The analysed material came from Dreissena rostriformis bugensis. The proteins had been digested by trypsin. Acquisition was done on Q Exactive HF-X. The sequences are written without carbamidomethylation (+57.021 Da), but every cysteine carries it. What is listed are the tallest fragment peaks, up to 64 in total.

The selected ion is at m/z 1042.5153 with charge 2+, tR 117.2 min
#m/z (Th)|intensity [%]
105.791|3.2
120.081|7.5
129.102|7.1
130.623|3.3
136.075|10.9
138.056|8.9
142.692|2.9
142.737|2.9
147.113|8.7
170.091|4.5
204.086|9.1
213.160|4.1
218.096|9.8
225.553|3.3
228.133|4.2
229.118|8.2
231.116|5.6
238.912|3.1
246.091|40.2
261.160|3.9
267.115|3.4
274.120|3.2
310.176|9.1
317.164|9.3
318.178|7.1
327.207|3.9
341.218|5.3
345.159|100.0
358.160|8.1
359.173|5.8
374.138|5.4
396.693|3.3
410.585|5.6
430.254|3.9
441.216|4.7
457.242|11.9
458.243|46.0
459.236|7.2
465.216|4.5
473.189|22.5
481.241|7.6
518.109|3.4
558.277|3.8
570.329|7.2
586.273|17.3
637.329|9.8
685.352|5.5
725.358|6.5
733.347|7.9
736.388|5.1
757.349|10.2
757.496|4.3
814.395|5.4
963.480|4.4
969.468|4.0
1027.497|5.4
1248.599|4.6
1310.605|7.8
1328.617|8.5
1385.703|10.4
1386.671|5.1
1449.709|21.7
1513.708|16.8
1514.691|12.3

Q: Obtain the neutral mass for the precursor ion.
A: 2083.016 Da, the result of (m/z minus 1.00728) times 2.

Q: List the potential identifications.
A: NMVIIPEM[+15.9949]IGSM[+15.9949]VGVYNGK
Chance of being right: 99%
Other candidates: none close

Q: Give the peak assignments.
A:
y1: 147.11
y3: 318.18
y4: 481.24
y6: 637.33
y10: 1027.50
y14: 1513.71
y14(2+): 757.35
b2: 246.09
b3: 345.16
b4: 458.24
y1-H2O: 129.10
y14-CH4SO: 1449.71
y14-CH4SO(2+): 725.36
b4-NH3: 441.22
a2: 218.10
a3: 317.16
int. VI: 213.16
int. MV: 231.12
int. PEM[+15.9949]: 374.14
imm. Y: 136.08

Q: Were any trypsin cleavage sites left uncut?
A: Zero.

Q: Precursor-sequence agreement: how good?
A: Using the theoretical m/z of 1042.5149, one obtains an error of +0.4 ppm.